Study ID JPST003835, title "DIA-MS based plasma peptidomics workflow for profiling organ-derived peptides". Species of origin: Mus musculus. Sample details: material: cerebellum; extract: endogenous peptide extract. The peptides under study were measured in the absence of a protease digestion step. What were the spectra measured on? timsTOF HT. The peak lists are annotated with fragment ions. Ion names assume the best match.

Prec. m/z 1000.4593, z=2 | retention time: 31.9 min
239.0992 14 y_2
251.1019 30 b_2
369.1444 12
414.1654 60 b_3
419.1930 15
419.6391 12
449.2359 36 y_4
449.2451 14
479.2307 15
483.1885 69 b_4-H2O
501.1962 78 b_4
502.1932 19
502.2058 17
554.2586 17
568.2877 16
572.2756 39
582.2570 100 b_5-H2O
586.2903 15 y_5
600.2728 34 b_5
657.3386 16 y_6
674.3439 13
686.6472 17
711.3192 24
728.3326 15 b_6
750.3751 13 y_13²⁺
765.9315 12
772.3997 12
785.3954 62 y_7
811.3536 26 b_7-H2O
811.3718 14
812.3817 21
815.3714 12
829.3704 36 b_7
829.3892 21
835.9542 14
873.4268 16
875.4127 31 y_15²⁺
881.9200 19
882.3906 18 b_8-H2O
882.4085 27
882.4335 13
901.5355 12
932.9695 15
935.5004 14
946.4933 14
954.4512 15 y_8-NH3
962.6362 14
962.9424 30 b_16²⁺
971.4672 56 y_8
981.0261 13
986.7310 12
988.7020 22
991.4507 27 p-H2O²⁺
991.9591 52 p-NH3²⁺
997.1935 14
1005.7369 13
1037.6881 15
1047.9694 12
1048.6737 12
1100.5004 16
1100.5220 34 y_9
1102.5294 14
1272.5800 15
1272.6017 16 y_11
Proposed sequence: SYYSVQTAEWQAHPLYG
How sure: almost certain, 99%
Mods: none
Theoretical neutral mass: 1998.9112 Da
Share of listed intensity explained: 58%
Backbone bonds with an ion: 14 of 16
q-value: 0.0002
Protein: Prenylcysteine oxidase 1-like (Pcyox1l, Q8C7K6)
Protein positions: 414-430